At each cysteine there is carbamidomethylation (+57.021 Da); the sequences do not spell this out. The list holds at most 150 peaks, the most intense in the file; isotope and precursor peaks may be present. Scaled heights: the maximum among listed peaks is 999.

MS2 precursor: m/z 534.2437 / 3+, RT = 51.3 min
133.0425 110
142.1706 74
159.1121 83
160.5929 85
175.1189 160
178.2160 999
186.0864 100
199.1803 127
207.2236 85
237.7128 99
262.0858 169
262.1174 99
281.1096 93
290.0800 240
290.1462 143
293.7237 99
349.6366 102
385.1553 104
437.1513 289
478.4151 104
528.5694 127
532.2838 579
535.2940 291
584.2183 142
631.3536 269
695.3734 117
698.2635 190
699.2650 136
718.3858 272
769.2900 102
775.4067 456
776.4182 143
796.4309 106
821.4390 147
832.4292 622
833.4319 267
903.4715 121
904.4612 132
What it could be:
  CEFFNAGGSVK[+114.0429]DR, 0.99
Modified residues: a diglycine remnant of ubiquitin on K11; Molecular formula: C67H101N21O23S; Intensity explained: 61%; Bond coverage: 11 of 12; Species: Homo sapiens; Precursor neutral mass: 1599.709 Da; Residues whose order the peaks leave open: C1-E2
What each peak is:
| m/z | ion |
|---|---|
| 832.4292 | y7 |
| 532.2838 | y3 |
| 775.4067 | y6 |
| 437.1513 | b3 |
| 718.3858 | y5 |
| 631.3536 | y4 |
| 833.4319 | y7+i |
| 290.0800 | b2 |
| 698.2635 | b5 |
| 262.0858 | a2 |
| 175.1189 | y1 |
| 290.1462 | y2 |
| 584.2183 | b4 |
| 699.2650 | b5+i |
| 528.5694 | precursor-NH3³⁺ |
| 903.4715 | y8 |
| 133.0425 | a1 |
| 769.2900 | b6 |
| 186.0864 | internal NA |
| 262.1174 | internal FN |

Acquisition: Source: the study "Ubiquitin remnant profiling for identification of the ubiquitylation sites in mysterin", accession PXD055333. Derived from Homo sapiens. Experimental condition: strain: HEK293T; material: cells; genotype: mysterin RZ finger mutant (H4509A) overexpression; extract: K-ε-GG ubiquitin remnant peptide enrichment. The digestion used trypsin. Fragmentation by HCD; spectra measured on Orbitrap Fusion Lumos.